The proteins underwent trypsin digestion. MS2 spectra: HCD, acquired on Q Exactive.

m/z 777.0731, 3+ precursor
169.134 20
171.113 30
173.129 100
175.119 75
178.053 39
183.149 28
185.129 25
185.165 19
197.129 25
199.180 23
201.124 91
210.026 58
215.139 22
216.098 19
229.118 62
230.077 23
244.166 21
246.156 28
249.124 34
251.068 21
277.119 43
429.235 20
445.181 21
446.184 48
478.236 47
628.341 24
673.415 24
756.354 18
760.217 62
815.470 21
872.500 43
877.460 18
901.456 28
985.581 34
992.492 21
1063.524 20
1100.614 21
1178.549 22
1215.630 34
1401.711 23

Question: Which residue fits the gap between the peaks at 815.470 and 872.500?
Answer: Gap of 57.030 observed, consistent with residue mass 57.021 for glycine (G).

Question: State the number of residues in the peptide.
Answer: Number of residues: 21.

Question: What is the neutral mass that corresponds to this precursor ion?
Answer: Multiplying (m/z − 1.00728) by 3 gives a neutral mass of 2328.197 Da.

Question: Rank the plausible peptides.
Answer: TVVEVPTTTWDDIGGLENVKR (near certain, 99%)

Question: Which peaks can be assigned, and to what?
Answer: a2 (173.129); y1 (175.119); b2 (201.124); b4 (429.235); y5-NH3 (628.341); y7 (815.470); y8 (872.500); y16^2 (901.456); y9 (985.581); y10 (1100.614); y11 (1215.630); y12 (1401.711)